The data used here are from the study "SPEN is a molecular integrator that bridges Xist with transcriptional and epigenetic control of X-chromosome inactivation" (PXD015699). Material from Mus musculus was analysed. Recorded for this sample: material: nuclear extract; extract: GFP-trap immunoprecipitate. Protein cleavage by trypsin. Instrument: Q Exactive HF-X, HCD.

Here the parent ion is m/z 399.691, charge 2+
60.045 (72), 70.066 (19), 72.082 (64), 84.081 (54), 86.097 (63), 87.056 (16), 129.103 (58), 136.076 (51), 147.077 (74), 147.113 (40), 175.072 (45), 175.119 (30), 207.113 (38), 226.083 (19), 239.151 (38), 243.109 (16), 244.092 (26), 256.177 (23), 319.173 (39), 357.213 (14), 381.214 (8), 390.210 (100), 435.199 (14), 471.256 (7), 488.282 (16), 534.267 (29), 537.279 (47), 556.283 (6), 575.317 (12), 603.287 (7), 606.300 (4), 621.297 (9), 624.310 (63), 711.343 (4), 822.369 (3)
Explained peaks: y1 at 175.12 | y3 at 319.17 | y4 at 390.21 | y5 at 537.28 | y6 at 624.31 | y7 at 711.34 | b2 at 175.07 | y6-H2O at 606.30 | b3-H2O at 244.09 | a1 at 60.05 | a2 at 147.08
Interpretation: SSSFASGR (0.99)
Molecular formula: C32H51N11O13
Calculated mass: 797.3668 Da
Intensity explained: 45%
Backbone bonds with an ion: 6 of 7
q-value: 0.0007
Protein: Protein Shroom3 (Shroom3, Q9QXN0)
Position in protein: 1160-1167
Organism: Mus musculus
Further peaks fit a co-eluting peptide: VRYDSSNQVK [z=3] - y1 at 147.11 | b2 at 256.18 | y4 at 488.28 | b4 at 534.27 | y5 at 575.32 | b5 at 621.30